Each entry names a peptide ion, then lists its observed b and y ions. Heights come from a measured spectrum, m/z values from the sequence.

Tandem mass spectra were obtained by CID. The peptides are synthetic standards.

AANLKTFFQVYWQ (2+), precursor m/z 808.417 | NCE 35
257.124, 3.0% [b3]
333.156, 21.0% [y2]
370.208, 3.0% [b4]
373.713, 2.0% [b7(2+)]
496.219, 48.0% [y3]
498.303, 6.0% [b5]
560.811, 7.0% [b10(2+)]
595.287, 20.0% [y4]
599.351, 15.0% [b6]
642.343, 13.0% [b11(2+)]
680.358, 6.0% [y10(2+)]
723.346, 42.0% [y5]
735.382, 89.0% [b12(2+)]
737.380, 14.0% [y11(2+)]
746.420, 26.0% [b7]
772.898, 7.0% [y12(2+)]
870.414, 19.0% [y6]
893.488, 33.0% [b8]
1017.483, 10.0% [y7]
1021.547, 29.0% [b9]
1118.531, 10.0% [y8]
1120.615, 90.0% [b10]
1246.625, 6.0% [y9]
1283.678, 100.0% [b11]
1359.710, 2.0% [y10]
1469.758, 29.0% [b12]

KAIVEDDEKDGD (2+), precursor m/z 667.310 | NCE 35
200.139, 4.0% [b2]
306.093, 6.0% [y3]
313.223, 16.0% [b3]
412.292, 33.0% [b4]
434.188, 20.0% [y4]
511.201, 2.0% [y9(2+)]
514.767, 6.0% [b9(2+)]
541.334, 23.0% [b5]
563.231, 93.0% [y5]
567.743, 2.0% [y10(2+)]
572.280, 100.0% [b10(2+)]
600.791, 20.0% [b11(2+)]
603.262, 6.0% [y11(2+)]
656.361, 28.0% [b6]
678.258, 21.0% [y6]
771.388, 84.0% [b7]
793.285, 43.0% [y7]
900.431, 46.0% [b8]
922.327, 63.0% [y8]
1021.396, 67.0% [y9]
1028.526, 34.0% [b9]
1134.480, 42.0% [y10]
1143.553, 1.0% [b10]
1205.517, 43.0% [y11]

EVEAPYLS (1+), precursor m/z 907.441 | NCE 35
382.197, 1.0% [y3]
479.250, 67.0% [y4]
526.251, 1.0% [b5]
550.287, 16.0% [y5]
679.330, 6.0% [y6]
689.314, 10.0% [b6]
802.398, 100.0% [b7]

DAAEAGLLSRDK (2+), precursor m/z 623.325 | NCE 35
187.071, 8.0% [b2]
258.108, 14.0% [b3]
262.140, 6.0% [y2]
366.224, 2.0% [y6(2+)]
387.151, 11.0% [b4]
394.735, 3.0% [y7(2+)]
418.241, 10.0% [y3]
430.253, 23.0% [y8(2+)]
458.188, 7.0% [b5]
492.759, 4.0% [b10(2+)]
494.775, 13.0% [y9(2+)]
505.273, 45.0% [y4]
515.210, 11.0% [b6]
530.293, 51.0% [y10(2+)]
550.273, 3.0% [b11(2+)]
565.812, 95.0% [y11(2+)]
618.357, 3.0% [y5]
628.294, 4.0% [b7]
731.441, 27.0% [y6]
741.378, 8.0% [b8]
788.462, 100.0% [y7]
828.410, 4.0% [b9]
859.500, 76.0% [y8]
984.511, 11.0% [b10]
988.542, 19.0% [y9]
1059.579, 6.0% [y10]
1099.538, 19.0% [b11]

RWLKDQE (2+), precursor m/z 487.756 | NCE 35
148.060, 3.0% [y1]
260.124, 5.0% [y4(2+)]
276.119, 11.0% [y2]
343.188, 17.0% [b2]
350.200, 28.0% [b5(2+)]
391.146, 16.0% [y3]
409.706, 8.0% [y6(2+)]
414.230, 28.0% [b6(2+)]
456.272, 100.0% [b3]
519.241, 16.0% [y4]
584.367, 51.0% [b4]
632.325, 7.0% [y5]
699.394, 61.0% [b5]
818.404, 7.0% [y6]
827.452, 4.0% [b6]